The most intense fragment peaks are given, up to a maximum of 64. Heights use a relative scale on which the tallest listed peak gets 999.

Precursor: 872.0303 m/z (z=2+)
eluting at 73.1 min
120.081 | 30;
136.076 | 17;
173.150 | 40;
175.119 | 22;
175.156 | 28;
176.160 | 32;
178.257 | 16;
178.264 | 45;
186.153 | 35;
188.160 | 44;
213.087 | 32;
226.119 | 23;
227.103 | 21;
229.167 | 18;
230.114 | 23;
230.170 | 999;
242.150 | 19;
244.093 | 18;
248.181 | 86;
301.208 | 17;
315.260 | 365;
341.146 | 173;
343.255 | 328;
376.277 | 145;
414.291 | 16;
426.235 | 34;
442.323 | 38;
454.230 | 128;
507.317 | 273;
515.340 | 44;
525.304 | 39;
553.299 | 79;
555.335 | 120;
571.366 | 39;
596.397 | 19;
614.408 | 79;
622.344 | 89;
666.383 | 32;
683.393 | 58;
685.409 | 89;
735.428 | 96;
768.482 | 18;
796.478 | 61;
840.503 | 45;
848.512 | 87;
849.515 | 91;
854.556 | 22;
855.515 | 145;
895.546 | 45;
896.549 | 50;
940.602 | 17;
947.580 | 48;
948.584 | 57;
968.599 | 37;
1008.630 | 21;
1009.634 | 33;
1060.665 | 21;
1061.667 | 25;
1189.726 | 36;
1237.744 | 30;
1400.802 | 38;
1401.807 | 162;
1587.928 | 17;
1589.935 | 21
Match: [TMT6plex]-IPDQLVILDMK[TMT6plex]
Confidence: 99%
Next best: n/a
Mods: a TMT 6/10/11-plex tag on the N-terminus and a TMT 6/10/11-plex tag on K11 | Calculated monoisotopic mass: 1742.0418 Da | Share of listed intensity explained: 69% | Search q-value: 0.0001 | Protein's organism: Cricetulus griseus | Measured neutral mass: 1742.046 Da
Annotation:
  230.170 whole tag
  315.260 a1
  341.146 int PDQ
  343.255 b1
  376.277 y1
  454.230 int PDQL
  507.317 y2
  553.299 int PDQLV
  555.335 b3
  622.344 y3
  666.383 int PDQLVI
  683.393 b4
  735.428 y4
  768.482 a5
  796.478 b5
  848.512 y5
  849.515 y5 13C
  895.546 b6
  896.549 b6 13C
  947.580 y6
  948.584 y6 13C
  1008.630 b7
  1060.665 y7
  1061.667 y7 13C
  1400.802 y10

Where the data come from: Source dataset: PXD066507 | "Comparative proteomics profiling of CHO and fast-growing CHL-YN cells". Sample origin: Cricetulus griseus. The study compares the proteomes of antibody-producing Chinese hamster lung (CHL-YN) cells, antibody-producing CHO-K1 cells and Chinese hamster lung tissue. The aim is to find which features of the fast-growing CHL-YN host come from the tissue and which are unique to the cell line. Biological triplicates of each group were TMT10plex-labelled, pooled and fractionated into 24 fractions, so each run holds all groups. Recorded for this sample: tmt channels: CHO-K1-IgG cells, CHL-YN-IgG cells, lung tissue (triplicates); fraction: 24. The protease used was trypsin. The peptide ions were fragmented by HCD; the mass spectrometer was Orbitrap Fusion Lumos.